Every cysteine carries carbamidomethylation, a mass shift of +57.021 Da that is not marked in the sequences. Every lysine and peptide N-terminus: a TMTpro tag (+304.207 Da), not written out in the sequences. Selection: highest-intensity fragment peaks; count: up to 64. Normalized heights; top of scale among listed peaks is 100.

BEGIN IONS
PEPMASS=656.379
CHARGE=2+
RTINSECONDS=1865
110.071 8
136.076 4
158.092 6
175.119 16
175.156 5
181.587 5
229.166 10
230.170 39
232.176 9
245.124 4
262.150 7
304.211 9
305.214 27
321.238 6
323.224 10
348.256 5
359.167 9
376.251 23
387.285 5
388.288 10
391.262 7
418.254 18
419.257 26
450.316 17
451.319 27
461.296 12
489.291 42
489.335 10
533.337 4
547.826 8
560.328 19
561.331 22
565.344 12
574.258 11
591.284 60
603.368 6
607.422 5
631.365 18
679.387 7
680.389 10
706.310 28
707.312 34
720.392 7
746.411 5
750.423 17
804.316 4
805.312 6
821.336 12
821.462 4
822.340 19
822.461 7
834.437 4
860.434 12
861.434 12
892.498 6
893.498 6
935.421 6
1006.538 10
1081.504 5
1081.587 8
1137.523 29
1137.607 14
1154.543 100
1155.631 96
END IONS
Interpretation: NAAANDK 90%
Molecular formula: C43[13C]14H96N12[15N]4O18; Calculated monoisotopic mass: 1310.7440 Da; Cleavages seen: 6 of 6; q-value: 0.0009; Protein: Cytoplasmic dynein 1 heavy chain 1 (Dync1h1, Q9JHU4); Position in protein: 3231-3237; Organism: Mus musculus; Order not shown by the fragments: none
Explained peaks:
| m/z | ion |
|---|---|
| 451.319 | y1 |
| 680.389 | y3 |
| 822.461 | y5 |
| 893.498 | y6 |
| 419.257 | b1 |
| 561.331 | b3 |
| 746.411 | b5 |
| 861.434 | b6 |
| 391.262 | a1 |
| 533.337 | a3 |
| 305.214 | whole tag |

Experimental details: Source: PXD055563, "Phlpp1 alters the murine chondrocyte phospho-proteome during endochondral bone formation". The sample derives from Mus musculus. Experimental condition: material: chondrocytes; extract: total protein (unenriched); fraction: 01. The enzyme used for digestion was trypsin. Recorded on Orbitrap Fusion Lumos.